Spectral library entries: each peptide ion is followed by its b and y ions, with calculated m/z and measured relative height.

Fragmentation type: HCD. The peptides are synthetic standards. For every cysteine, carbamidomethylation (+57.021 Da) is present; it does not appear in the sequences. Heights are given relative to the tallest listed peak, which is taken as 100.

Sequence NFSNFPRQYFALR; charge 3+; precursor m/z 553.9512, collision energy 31
699.867 -> 100 "y11^2";
656.352 -> 26 "y10^2";
525.796 -> 18 "y8^2";
773.402 -> 13 "y12^2";
599.330 -> 9 "y9^2";
175.119 -> 4 "y1";
262.119 -> 4 "b2";
359.240 -> 2 "y3";
506.309 -> 2 "y4";
669.372 -> 2 "y5"

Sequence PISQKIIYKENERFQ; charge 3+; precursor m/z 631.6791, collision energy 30
841.947 -> 100 "y13^2";
822.374 -> 33 "y6";
211.144 -> 26 "b2";
898.489 -> 21 "y14^2";
693.331 -> 18 "y5";
147.076 -> 15 "y1";
950.469 -> 15 "y7";
1113.532 -> 15 "y8";
734.401 -> 14 "y11^2";
1226.616 -> 11 "y9";
475.738 -> 10 "y7^2";
557.270 -> 9 "y8^2";
670.354 -> 9 "y10^2";
298.176 -> 7 "b3";
667.414 -> 7 "b6";
450.246 -> 6 "y3";
554.330 -> 6 "b5";
780.498 -> 6 "b7";
536.332 -> 5 "b9^2";
613.812 -> 5 "y9^2";
798.431 -> 5 "y12^2";
1339.700 -> 5 "y10";
426.235 -> 4 "b4";
579.289 -> 4 "y4";
943.561 -> 4 "b8";
334.211 -> 3 "b6^2";
600.853 -> 3 "b10^2";
873.981 -> 3 "b14^2";
294.145 -> 2 "y2";
390.753 -> 2 "b7^2";
800.446 -> 1 "b13^2";
1467.795 -> 1 "y11"

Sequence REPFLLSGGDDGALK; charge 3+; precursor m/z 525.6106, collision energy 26
643.356 -> 100 "b5";
819.384 -> 60 "y9";
732.352 -> 42 "y8";
530.272 -> 36 "b4";
756.440 -> 27 "b6";
675.331 -> 19 "y7";
410.196 -> 16 "y9^2";
932.468 -> 8 "y10";
378.724 -> 7 "b6^2";
422.240 -> 6 "b7^2";
503.282 -> 6 "y5";
322.182 -> 5 "b5^2";
388.255 -> 5 "y4";
466.738 -> 4 "y10^2";
618.309 -> 4 "y6";
147.113 -> 2 "y1";
260.197 -> 2 "y2";
366.680 -> 2 "y8^2";
383.204 -> 2 "b3";
843.472 -> 2 "b7";
265.640 -> 1 "b4^2";
286.151 -> 1 "b2"

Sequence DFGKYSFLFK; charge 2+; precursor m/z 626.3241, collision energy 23
568.811 -> 100 "y9^2";
495.276 -> 55 "y8^2";
804.429 -> 39 "y6";
294.181 -> 25 "y2";
989.545 -> 21 "y8";
147.113 -> 20 "y1";
263.103 -> 13 "b2";
641.366 -> 13 "y5";
958.467 -> 11 "b8";
466.766 -> 8 "y7^2";
1105.535 -> 8 "b9";
448.219 -> 7 "b4";
611.282 -> 7 "b5";
320.124 -> 5 "b3";
407.265 -> 4 "y3";
554.334 -> 4 "y4";
845.383 -> 4 "b7";
932.524 -> 4 "y7";
698.314 -> 2 "b6";
479.737 -> 1 "b8^2"

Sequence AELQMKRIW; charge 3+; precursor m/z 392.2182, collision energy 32
733.418 -> 100 "y5";
602.377 -> 43 "y4";
861.476 -> 43 "y6";
487.784 -> 25 "y7^2";
474.282 -> 24 "y3";
201.087 -> 14 "b2";
205.097 -> 14 "y1";
552.305 -> 9 "y8^2";
367.213 -> 8 "y5^2";
431.242 -> 8 "y6^2";
318.181 -> 3 "y2";
974.560 -> 2 "y7";
301.692 -> 1 "y4^2"

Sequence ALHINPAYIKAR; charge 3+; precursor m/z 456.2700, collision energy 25
650.398 -> 100 "y5";
549.314 -> 86 "b5";
591.841 -> 75 "y10^2";
487.335 -> 68 "y4";
374.251 -> 57 "y3";
409.748 -> 57 "y7^2";
323.687 -> 54 "b6^2";
523.311 -> 54 "y9^2";
322.187 -> 50 "b3";
466.769 -> 39 "y8^2";
325.703 -> 25 "y5^2";
717.404 -> 25 "b7";
359.206 -> 21 "b7^2";
244.171 -> 18 "y4^2";
246.156 -> 18 "y2";
818.488 -> 14 "y7";
880.468 -> 14 "b8";
185.128 -> 11 "b2";
435.271 -> 11 "b4";
440.737 -> 11 "b8^2";
175.119 -> 7 "y1";
275.161 -> 7 "b5^2";
721.436 -> 7 "y6";
932.531 -> 7 "y8"

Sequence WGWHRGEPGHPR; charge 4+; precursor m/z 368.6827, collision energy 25
272.172 -> 100 "y2";
429.215 -> 51 "y11^3";
453.239 -> 36 "y8^2";
521.768 -> 35 "y9^2";
282.156 -> 28 "y5^2";
175.119 -> 19 "y1";
563.305 -> 18 "y5";
348.181 -> 16 "y9^3";
410.208 -> 13 "y10^3";
205.119 -> 8 "y3^2";
466.252 -> 8 "y4";
136.589 -> 7 "y2^2";
409.231 -> 6 "y3";
532.246 -> 6 "b9^2";
244.108 -> 5 "b2";
433.204 -> 5 "b11^3";
455.209 -> 2 "b7^2";
302.495 -> 1 "y8^3";
749.369 -> 1 "y7"

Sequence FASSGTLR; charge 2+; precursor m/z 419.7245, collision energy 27
620.336 -> 100 "y6";
691.373 -> 29 "y7";
219.113 -> 27 "b2";
533.304 -> 16 "y5";
446.272 -> 11 "y4";
175.119 -> 3 "y1";
306.145 -> 3 "b3";
389.251 -> 2 "y3"

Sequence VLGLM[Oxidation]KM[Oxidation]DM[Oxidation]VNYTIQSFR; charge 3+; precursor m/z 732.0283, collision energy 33
751.410 -> 100 "y6";
914.473 -> 79 "y7";
1028.516 -> 78 "y8";
650.362 -> 64 "y5";
537.278 -> 57 "y4";
213.160 -> 41 "b2";
409.219 -> 32 "y3";
270.181 -> 25 "b3";
175.119 -> 22 "y1";
1127.584 -> 22 "y9";
460.733 -> 11 "b8^2";
920.458 -> 10 "b8";
322.187 -> 9 "y2";
991.463 -> 9 "y16^2";
1067.493 -> 8 "b9";
534.250 -> 7 "b9^2";
832.892 -> 7 "y13^2";
640.806 -> 6 "b11^2";
906.410 -> 6 "y14^2";
1389.647 -> 6 "y11";
1274.620 -> 5 "y10";
530.301 -> 3 "b5";
583.785 -> 3 "b10^2";
722.338 -> 3 "b12^2";
1166.562 -> 3 "b10";
1280.605 -> 3 "b11";
325.685 -> 2 "y5^2";
383.265 -> 2 "b4";
658.396 -> 2 "b6"

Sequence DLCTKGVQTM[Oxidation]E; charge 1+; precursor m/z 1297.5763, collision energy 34
774.381 -> 100 "b7";
675.313 -> 81 "b6";
389.149 -> 58 "b3";
229.118 -> 28 "b2";
490.197 -> 26 "b4";
902.440 -> 24 "b8";
808.387 -> 19 "y7";
618.292 -> 17 "b5";
396.144 -> 15 "y3";
295.096 -> 11 "y2";
909.435 -> 11 "y8";
1069.465 -> 10 "y9";
1003.488 -> 9 "b9";
524.202 -> 4 "y4";
680.292 -> 3 "y6";
1150.523 -> 3 "b10"

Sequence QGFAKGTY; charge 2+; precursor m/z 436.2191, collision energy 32
182.081 -> 100 "y1";
539.282 -> 56 "y5";
468.245 -> 50 "y4";
283.129 -> 26 "y2";
345.682 -> 16 "b7^2";
686.351 -> 15 "y6";
186.087 -> 9 "b2";
690.357 -> 9 "b7";
743.372 -> 7 "y7";
333.156 -> 5 "b3";
340.150 -> 4 "y3";
343.679 -> 4 "y6^2"

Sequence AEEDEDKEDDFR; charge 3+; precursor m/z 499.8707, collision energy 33
322.187 -> 100 "y2";
201.087 -> 32 "b2";
649.263 -> 29 "y10^2";
681.284 -> 25 "y5";
584.741 -> 21 "y9^2";
552.241 -> 15 "y4";
713.784 -> 12 "y11^2";
437.214 -> 11 "y3";
462.707 -> 10 "y7^2";
809.379 -> 10 "y6";
175.119 -> 9 "y1";
924.406 -> 9 "y7";
405.193 -> 8 "y6^2";
527.228 -> 7 "y8^2";
1053.448 -> 3 "y8";
330.130 -> 1 "b3";
1168.475 -> 1 "y9"

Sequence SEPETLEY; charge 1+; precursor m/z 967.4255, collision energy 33
751.351 -> 100 "y6";
217.082 -> 36 "b2";
544.225 -> 35 "b5";
657.309 -> 34 "b6";
311.124 -> 28 "y2";
525.255 -> 28 "y4";
314.135 -> 22 "b3";
443.177 -> 18 "b4";
182.081 -> 14 "y1";
786.352 -> 14 "b7"

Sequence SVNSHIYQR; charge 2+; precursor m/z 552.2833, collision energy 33
917.459 -> 100 "y7";
579.325 -> 76 "y4";
175.119 -> 72 "y1";
466.241 -> 66 "y3";
459.233 -> 55 "y7^2";
716.384 -> 53 "y5";
803.416 -> 51 "y6";
187.108 -> 35 "b2";
358.696 -> 35 "y5^2";
402.212 -> 21 "y6^2";
525.242 -> 14 "b5";
508.767 -> 13 "y8^2";
303.178 -> 12 "y2";
301.151 -> 10 "b3";
638.326 -> 8 "b6";
388.183 -> 4 "b4";
801.389 -> 3 "b7"